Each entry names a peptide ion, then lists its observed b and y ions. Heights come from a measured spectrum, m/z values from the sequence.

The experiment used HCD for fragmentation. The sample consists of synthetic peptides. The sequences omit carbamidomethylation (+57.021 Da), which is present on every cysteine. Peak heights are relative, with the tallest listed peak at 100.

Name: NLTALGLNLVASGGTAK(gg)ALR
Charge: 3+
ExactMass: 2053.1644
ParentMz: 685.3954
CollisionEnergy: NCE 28
ms2:
  - mass: 175.119
    abundance: 10
    annotation: "y1"
  - mass: 228.134
    abundance: 60
    annotation: "b2"
  - mass: 288.203
    abundance: 4
    annotation: "y2"
  - mass: 329.182
    abundance: 16
    annotation: "b3"
  - mass: 359.240
    abundance: 10
    annotation: "y3"
  - mass: 387.235
    abundance: 2
    annotation: "y6^2+"
  - mass: 400.219
    abundance: 16
    annotation: "b4"
  - mass: 444.257
    abundance: 5
    annotation: "y8^2+"
  - mass: 487.773
    abundance: 9
    annotation: "y9^2+"
  - mass: 513.303
    abundance: 12
    annotation: "b5"
  - mass: 523.291
    abundance: 13
    annotation: "y10^2+"
  - mass: 570.325
    abundance: 7
    annotation: "b6"
  - mass: 572.825
    abundance: 7
    annotation: "y11^2+"
  - mass: 601.378
    abundance: 7
    annotation: "y4"
  - mass: 672.415
    abundance: 9
    annotation: "y5"
  - mass: 683.409
    abundance: 13
    annotation: "b7"
  - mass: 686.389
    abundance: 9
    annotation: "y13^2+"
  - mass: 742.931
    abundance: 12
    annotation: "y14^2+"
  - mass: 771.442
    abundance: 54
    annotation: "y15^2+"
  - mass: 773.463
    abundance: 6
    annotation: "y6"
  - mass: 797.452
    abundance: 7
    annotation: "b8"
  - mass: 827.984
    abundance: 50
    annotation: "y16^2+"
  - mass: 830.484
    abundance: 16
    annotation: "y7"
  - mass: 863.502
    abundance: 42
    annotation: "y17^2+"
  - mass: 887.506
    abundance: 47
    annotation: "y8"
  - mass: 910.536
    abundance: 8
    annotation: "b9"
  - mass: 914.026
    abundance: 86
    annotation: "y18^2+"
  - mass: 974.538
    abundance: 53
    annotation: "y9"
  - mass: 1045.575
    abundance: 100
    annotation: "y10"
  - mass: 1144.643
    abundance: 31
    annotation: "y11"
  - mass: 1257.727
    abundance: 6
    annotation: "y12"
  - mass: 1371.770
    abundance: 9
    annotation: "y13"

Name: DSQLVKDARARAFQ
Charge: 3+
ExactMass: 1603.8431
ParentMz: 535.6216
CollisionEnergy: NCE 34
ms2:
  - mass: 147.076
    abundance: 3
    annotation: "y1"
  - mass: 203.066
    abundance: 5
    annotation: "b2"
  - mass: 294.145
    abundance: 1
    annotation: "y2"
  - mass: 331.125
    abundance: 8
    annotation: "b3"
  - mass: 410.233
    abundance: 100
    annotation: "y7^2+"
  - mass: 444.209
    abundance: 6
    annotation: "b4"
  - mass: 467.746
    abundance: 5
    annotation: "y8^2+"
  - mass: 531.794
    abundance: 14
    annotation: "y9^2+"
  - mass: 543.277
    abundance: 1
    annotation: "b5"
  - mass: 581.328
    abundance: 35
    annotation: "y10^2+"
  - mass: 592.320
    abundance: 2
    annotation: "y5"
  - mass: 637.870
    abundance: 46
    annotation: "y11^2+"
  - mass: 656.360
    abundance: 2
    annotation: "b12^2+"
  - mass: 671.372
    abundance: 2
    annotation: "b6"
  - mass: 701.899
    abundance: 14
    annotation: "y12^2+"
  - mass: 745.415
    abundance: 1
    annotation: "y13^2+"
  - mass: 786.399
    abundance: 6
    annotation: "b7"

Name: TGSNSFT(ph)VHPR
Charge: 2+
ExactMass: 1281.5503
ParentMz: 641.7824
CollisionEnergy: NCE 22
ms2:
  - mass: 246.108
    abundance: 6
    annotation: "b3"
  - mass: 272.172
    abundance: 91
    annotation: "y2"
  - mass: 360.151
    abundance: 11
    annotation: "b4"
  - mass: 409.231
    abundance: 100
    annotation: "y3"
  - mass: 508.299
    abundance: 16
    annotation: "y4"
  - mass: 519.232
    abundance: 19
    annotation: "y8^2+"
  - mass: 562.748
    abundance: 33
    annotation: "y9^2+"
  - mass: 689.313
    abundance: 23
    annotation: "y5"
  - mass: 836.381
    abundance: 24
    annotation: "y6"
  - mass: 874.334
    abundance: 7
    annotation: "b8"
  - mass: 923.414
    abundance: 19
    annotation: "y7"
  - mass: 1011.393
    abundance: 55
    annotation: "b9"

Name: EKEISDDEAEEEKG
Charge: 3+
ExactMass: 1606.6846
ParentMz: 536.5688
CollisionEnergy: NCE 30
ms2:
  - mass: 204.134
    abundance: 45
    annotation: "y2"
  - mass: 258.145
    abundance: 16
    annotation: "b2"
  - mass: 296.135
    abundance: 3
    annotation: "y5^2+"
  - mass: 331.653
    abundance: 19
    annotation: "y6^2+"
  - mass: 333.177
    abundance: 30
    annotation: "y3"
  - mass: 387.187
    abundance: 16
    annotation: "b3"
  - mass: 409.182
    abundance: 3
    annotation: "b7^2+"
  - mass: 462.219
    abundance: 56
    annotation: "y4"
  - mass: 473.704
    abundance: 6
    annotation: "b8^2+"
  - mass: 500.271
    abundance: 15
    annotation: "b4"
  - mass: 587.304
    abundance: 6
    annotation: "b5"
  - mass: 591.262
    abundance: 100
    annotation: "y5"
  - mass: 662.299
    abundance: 97
    annotation: "y6"
  - mass: 702.330
    abundance: 10
    annotation: "b6"
  - mass: 791.342
    abundance: 26
    annotation: "y7"
  - mass: 817.357
    abundance: 30
    annotation: "b7"
  - mass: 906.369
    abundance: 12
    annotation: "y8"
  - mass: 946.400
    abundance: 24
    annotation: "b8"
  - mass: 1017.437
    abundance: 8
    annotation: "b9"
  - mass: 1021.396
    abundance: 4
    annotation: "y9"

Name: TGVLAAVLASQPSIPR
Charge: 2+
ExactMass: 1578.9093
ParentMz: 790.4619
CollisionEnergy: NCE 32
ms2:
  - mass: 159.076
    abundance: 5
    annotation: "b2"
  - mass: 175.119
    abundance: 9
    annotation: "y1"
  - mass: 258.145
    abundance: 38
    annotation: "b3"
  - mass: 272.172
    abundance: 61
    annotation: "y2"
  - mass: 371.229
    abundance: 11
    annotation: "b4"
  - mass: 385.256
    abundance: 3
    annotation: "y3"
  - mass: 442.266
    abundance: 17
    annotation: "b5"
  - mass: 472.288
    abundance: 2
    annotation: "y4"
  - mass: 513.303
    abundance: 35
    annotation: "b6"
  - mass: 569.341
    abundance: 78
    annotation: "y5"
  - mass: 612.372
    abundance: 26
    annotation: "b7"
  - mass: 697.399
    abundance: 20
    annotation: "y6"
  - mass: 725.456
    abundance: 11
    annotation: "b8"
  - mass: 784.431
    abundance: 66
    annotation: "y7"
  - mass: 796.493
    abundance: 7
    annotation: "b9"
  - mass: 855.468
    abundance: 86
    annotation: "y8"
  - mass: 968.552
    abundance: 100
    annotation: "y9"
  - mass: 1067.621
    abundance: 51
    annotation: "y10"
  - mass: 1138.658
    abundance: 58
    annotation: "y11"
  - mass: 1209.695
    abundance: 41
    annotation: "y12"
  - mass: 1322.779
    abundance: 9
    annotation: "y13"

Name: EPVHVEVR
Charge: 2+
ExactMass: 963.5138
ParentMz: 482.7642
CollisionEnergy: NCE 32
ms2:
  - mass: 175.119
    abundance: 19
    annotation: "y1"
  - mass: 227.103
    abundance: 4
    annotation: "b2"
  - mass: 274.187
    abundance: 54
    annotation: "y2"
  - mass: 320.182
    abundance: 100
    annotation: "y5^2+"
  - mass: 369.716
    abundance: 13
    annotation: "y6^2+"
  - mass: 403.230
    abundance: 44
    annotation: "y3"
  - mass: 418.243
    abundance: 19
    annotation: "y7^2+"
  - mass: 463.230
    abundance: 2
    annotation: "b4"
  - mass: 502.298
    abundance: 71
    annotation: "y4"
  - mass: 562.298
    abundance: 1
    annotation: "b5"
  - mass: 639.357
    abundance: 59
    annotation: "y5"
  - mass: 738.426
    abundance: 27
    annotation: "y6"
  - mass: 835.478
    abundance: 1
    annotation: "y7"